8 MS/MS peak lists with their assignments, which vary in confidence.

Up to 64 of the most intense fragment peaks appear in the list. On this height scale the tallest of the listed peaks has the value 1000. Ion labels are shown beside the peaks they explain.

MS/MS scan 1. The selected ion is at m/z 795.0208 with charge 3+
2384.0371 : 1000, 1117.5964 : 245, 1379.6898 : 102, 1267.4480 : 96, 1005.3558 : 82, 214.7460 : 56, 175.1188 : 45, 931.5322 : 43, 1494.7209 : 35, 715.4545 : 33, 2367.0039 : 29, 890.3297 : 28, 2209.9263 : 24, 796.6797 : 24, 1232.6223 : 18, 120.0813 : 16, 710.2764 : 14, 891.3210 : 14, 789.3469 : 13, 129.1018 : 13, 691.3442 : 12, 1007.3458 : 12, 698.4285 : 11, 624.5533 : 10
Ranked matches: none found

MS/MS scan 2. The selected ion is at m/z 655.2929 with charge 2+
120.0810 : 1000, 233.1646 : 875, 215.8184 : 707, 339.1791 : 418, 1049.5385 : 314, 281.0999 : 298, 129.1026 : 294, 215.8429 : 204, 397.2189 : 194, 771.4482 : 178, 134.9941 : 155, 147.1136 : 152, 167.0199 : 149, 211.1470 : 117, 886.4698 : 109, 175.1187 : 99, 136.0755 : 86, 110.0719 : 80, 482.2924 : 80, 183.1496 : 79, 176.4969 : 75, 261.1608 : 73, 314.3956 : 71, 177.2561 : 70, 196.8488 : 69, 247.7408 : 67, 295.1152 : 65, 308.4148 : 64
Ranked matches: unassigned

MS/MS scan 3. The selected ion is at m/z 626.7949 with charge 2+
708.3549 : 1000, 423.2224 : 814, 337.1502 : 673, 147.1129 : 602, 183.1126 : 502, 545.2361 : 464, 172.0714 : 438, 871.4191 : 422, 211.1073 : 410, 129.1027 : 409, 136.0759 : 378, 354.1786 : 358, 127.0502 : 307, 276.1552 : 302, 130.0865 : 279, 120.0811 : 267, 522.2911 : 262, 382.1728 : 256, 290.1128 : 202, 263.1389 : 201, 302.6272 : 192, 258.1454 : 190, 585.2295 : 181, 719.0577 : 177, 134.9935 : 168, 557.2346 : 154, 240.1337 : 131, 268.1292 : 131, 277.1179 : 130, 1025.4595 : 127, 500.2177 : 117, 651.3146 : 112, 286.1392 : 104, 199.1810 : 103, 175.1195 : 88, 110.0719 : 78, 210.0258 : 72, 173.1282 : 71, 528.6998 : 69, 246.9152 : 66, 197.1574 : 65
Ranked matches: no peptide assigned

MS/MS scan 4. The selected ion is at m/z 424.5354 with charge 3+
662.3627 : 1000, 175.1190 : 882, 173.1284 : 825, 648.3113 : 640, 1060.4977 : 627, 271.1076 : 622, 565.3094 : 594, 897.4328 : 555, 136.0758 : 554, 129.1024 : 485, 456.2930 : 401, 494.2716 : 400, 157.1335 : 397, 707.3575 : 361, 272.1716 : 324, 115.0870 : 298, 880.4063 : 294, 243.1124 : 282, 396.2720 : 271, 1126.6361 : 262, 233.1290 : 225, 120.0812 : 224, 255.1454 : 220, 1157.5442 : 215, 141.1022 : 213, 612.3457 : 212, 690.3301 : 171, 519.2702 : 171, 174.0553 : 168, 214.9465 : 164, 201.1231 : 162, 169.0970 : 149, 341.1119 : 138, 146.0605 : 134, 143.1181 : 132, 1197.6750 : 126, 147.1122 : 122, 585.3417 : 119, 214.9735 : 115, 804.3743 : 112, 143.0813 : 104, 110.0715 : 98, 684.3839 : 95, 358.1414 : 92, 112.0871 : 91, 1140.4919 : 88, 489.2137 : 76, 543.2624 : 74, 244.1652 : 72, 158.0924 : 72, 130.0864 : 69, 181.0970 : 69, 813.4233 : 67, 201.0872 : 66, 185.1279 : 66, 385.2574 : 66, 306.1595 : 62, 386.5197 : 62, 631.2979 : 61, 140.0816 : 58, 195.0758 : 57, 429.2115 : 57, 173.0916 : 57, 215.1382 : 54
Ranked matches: no reliable match

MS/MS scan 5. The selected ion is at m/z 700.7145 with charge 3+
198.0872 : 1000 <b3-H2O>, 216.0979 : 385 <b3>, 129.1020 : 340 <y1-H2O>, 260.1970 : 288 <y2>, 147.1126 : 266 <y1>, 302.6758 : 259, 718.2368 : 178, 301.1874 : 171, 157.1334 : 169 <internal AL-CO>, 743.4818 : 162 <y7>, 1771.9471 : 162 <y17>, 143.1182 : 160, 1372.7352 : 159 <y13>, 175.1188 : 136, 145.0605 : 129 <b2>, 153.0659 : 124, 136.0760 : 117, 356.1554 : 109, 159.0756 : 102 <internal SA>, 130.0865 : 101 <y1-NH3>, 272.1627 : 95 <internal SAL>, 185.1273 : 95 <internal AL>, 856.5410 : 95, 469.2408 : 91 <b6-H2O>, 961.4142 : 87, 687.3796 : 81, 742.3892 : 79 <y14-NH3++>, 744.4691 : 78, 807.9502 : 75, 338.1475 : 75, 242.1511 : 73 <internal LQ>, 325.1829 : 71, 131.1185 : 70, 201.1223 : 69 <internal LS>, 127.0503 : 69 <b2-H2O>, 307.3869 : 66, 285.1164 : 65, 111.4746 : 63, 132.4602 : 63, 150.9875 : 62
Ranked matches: {"GSALSALQGTNDEIGKNAILK": "90%"}
Modified residues: none
Precursor error: -0.3 ppm
Matched intensity: 63%
Bond coverage: 7 of 20
Source protein: Elongation factor Tu (LOC100829675, I1GKU6)

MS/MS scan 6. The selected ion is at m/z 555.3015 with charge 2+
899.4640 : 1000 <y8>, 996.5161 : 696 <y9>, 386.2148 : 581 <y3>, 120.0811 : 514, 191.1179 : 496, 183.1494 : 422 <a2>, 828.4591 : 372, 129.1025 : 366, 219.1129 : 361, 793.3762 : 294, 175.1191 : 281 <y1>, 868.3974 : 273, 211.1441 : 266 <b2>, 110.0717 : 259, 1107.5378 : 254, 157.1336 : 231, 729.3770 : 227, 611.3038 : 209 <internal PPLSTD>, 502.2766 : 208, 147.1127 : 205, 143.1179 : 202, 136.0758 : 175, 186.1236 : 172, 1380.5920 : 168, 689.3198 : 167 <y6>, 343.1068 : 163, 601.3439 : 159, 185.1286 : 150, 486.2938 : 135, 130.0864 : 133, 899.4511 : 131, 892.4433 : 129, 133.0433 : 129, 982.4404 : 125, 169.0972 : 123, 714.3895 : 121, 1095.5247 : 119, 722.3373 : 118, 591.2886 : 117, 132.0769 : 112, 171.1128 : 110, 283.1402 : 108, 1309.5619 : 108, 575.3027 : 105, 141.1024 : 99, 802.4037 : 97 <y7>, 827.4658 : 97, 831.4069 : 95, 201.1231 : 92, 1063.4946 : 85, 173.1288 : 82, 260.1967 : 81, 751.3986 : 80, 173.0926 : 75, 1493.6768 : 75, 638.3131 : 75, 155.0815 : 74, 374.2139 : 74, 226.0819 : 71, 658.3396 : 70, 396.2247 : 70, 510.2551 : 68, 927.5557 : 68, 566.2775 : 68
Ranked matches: {"LPPLSTDPNR": "95%"}
Modified residues: none
Precursor error: +0.7 ppm
Matched intensity: 30%
Bond coverage: 6 of 9
Source protein: Thylakoid lumenal 17.4 kDa protein, chloroplastic (LOC100841350, A0A0Q3FCC2)

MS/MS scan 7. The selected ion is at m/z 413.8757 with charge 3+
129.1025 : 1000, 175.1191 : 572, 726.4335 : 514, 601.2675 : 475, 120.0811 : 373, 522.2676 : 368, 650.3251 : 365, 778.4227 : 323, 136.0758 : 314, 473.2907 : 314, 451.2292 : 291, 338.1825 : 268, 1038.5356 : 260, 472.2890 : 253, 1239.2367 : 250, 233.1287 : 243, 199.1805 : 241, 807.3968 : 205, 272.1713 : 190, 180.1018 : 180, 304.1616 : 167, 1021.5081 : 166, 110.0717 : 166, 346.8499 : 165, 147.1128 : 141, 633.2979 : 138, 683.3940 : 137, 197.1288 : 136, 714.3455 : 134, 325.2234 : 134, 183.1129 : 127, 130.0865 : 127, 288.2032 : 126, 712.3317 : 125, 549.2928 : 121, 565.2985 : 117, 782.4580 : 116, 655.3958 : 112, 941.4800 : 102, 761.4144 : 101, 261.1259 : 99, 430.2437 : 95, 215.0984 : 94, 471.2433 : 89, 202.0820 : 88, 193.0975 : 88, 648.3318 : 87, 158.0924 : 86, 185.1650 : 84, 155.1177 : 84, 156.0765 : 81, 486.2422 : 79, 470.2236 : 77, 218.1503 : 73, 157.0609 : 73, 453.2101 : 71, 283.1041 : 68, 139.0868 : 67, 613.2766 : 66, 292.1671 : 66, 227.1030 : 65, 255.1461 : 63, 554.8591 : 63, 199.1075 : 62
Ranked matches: unidentified

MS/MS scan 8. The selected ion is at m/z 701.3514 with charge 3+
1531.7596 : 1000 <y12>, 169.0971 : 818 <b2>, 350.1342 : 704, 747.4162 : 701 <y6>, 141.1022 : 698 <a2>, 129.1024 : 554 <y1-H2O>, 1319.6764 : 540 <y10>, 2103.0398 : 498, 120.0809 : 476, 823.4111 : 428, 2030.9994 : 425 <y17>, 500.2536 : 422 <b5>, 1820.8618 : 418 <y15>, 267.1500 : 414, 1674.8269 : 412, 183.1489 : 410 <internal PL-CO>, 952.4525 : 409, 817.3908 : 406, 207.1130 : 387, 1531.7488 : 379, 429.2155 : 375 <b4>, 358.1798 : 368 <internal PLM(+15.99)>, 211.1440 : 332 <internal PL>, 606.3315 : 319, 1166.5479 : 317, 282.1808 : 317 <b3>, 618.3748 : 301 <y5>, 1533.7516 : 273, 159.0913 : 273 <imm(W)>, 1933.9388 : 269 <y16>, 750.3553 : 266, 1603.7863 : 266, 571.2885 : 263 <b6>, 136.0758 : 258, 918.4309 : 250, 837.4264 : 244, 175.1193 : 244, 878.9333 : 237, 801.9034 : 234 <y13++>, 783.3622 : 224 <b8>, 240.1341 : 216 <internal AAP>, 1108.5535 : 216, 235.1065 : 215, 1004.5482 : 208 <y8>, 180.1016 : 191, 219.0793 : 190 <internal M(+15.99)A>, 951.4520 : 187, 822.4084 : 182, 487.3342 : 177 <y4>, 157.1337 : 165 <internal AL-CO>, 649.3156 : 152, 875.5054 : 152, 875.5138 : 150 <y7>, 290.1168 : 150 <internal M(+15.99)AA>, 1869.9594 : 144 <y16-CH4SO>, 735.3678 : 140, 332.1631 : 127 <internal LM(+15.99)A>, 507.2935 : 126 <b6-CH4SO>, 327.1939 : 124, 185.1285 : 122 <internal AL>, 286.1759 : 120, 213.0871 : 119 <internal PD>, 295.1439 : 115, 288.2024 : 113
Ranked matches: {"APLM(+15.99)AAPDWEEKEMALRK": "99%"}
Modified residues: oxidation on M4
Precursor error: -0.6 ppm
Matched intensity: 54%
Bond coverage: 12 of 17
Source protein: Uncharacterized protein (LOC100827723, I1IQE0)

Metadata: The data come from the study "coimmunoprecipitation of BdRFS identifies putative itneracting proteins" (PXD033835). The sample analysed here came from Brachypodium distachyon. Enzyme used for proteolysis: trypsin. For these measurements the instrument was Q Exactive HF. Fragment m/z values are singly charged equivalents where a charge could be assigned, and as recorded otherwise.